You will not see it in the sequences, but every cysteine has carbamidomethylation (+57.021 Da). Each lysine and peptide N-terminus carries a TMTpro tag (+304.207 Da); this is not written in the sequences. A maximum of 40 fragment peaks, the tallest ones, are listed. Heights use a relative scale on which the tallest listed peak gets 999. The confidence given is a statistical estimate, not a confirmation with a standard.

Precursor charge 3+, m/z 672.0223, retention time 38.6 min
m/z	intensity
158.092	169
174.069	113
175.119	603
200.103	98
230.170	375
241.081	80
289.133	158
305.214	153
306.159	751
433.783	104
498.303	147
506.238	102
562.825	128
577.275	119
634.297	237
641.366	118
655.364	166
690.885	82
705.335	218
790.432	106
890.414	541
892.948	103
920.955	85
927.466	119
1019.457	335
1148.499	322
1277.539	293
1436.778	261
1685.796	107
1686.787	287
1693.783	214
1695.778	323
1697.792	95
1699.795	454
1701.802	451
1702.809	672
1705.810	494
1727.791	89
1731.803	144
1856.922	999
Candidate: KEEEGQAGAAEMR (99%)
Elemental formula: C71[13C]14H142N20[15N]4O29S | Monoisotopic mass: 2013.0446 Da | Bond coverage: 11 of 12 | From protein: CDK5 regulatory subunit-associated protein 3 (Cdk5rap3, Q99LM2) | Position in protein: 146-158 | Taxon: Mus musculus
Assigned peaks: 175.119: y(1); 306.159: y(2); 506.238: y(4); 577.275: y(5); 634.297: y(6); 705.335: y(7); 890.414: y(9); 1019.457: y(10); 1148.499: y(11); 1277.539: y(12); 433.783: b(2)^2; 498.303: b(3)^2; 562.825: b(4)^2; 655.364: b(6)^2; 690.885: b(7)^2; 790.432: b(10)^2; 158.092: y(1)-17; 289.133: y(2)-17; 200.103: internal-QA; 305.214: cleaved tag

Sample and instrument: The analysed material came from Mus musculus. Sample details: material: chondrocytes; extract: total protein (unenriched); fraction: 07. Protease: trypsin. The experiment used Orbitrap Fusion Lumos as its mass spectrometer.